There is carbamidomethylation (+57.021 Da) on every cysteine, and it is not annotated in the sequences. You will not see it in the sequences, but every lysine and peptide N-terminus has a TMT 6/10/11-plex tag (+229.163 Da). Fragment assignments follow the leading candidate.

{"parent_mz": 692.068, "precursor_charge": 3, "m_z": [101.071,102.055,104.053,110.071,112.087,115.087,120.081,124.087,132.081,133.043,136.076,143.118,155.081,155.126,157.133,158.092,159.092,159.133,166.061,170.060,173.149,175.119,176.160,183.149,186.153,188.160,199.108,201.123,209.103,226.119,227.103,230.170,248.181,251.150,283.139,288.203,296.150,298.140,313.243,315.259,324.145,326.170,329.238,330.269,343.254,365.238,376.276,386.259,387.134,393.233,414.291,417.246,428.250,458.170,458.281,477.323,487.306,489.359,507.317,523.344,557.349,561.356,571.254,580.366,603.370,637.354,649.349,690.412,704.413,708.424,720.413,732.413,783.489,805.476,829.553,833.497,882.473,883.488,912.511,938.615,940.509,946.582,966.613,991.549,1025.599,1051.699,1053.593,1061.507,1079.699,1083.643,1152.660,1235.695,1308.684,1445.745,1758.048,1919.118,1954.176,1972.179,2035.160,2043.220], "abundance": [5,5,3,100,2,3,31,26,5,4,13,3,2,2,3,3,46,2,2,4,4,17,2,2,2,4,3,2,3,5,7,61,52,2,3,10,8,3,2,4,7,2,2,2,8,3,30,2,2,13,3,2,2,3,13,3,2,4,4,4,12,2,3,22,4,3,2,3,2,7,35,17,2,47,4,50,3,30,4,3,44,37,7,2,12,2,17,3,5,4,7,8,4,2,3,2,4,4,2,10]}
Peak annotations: Q immonium = 101.07 | H immonium = 110.07 | F immonium = 120.08 | Y immonium = 136.08 | W immonium = 159.09 | PQ internal = 226.12 | tag ion = 230.17 | IH internal = 251.15 | PQG internal = 283.14 | HW-CO internal = 296.15 | a1 = 315.26 | HW internal = 324.15 | b1 = 343.25 | y1 = 376.28 | b2 = 458.28 | y2 = 523.34 | b3 = 557.35 | y3 = 580.37 | y4-H2O = 690.41 | y4 = 708.42 | b4 = 720.41 | y5 = 805.48 | b5 = 833.50 | b6 = 946.58 | y6 = 991.55 | b7 = 1083.64
Possible sequences:
1. LDVYLIHWPQGFK [confident]
Theoretical neutral mass: 2073.1817 Da | Share of listed intensity explained: 56% | Peptide ends: one end was not made by the enzyme | Order taken from the database: none

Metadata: Species sampled: Homo sapiens. The sample: material: esophageal biopsy; multiplexed: Barrett's esophagus, paired adjacent normal and non-Barrett's control biopsies. Enzymatic digestion was performed using trypsin. Acquisition was done on Q Exactive HF-X. The peak lists were processed by MaxQuant, which moves fragments of known charge to their 1+ m/z.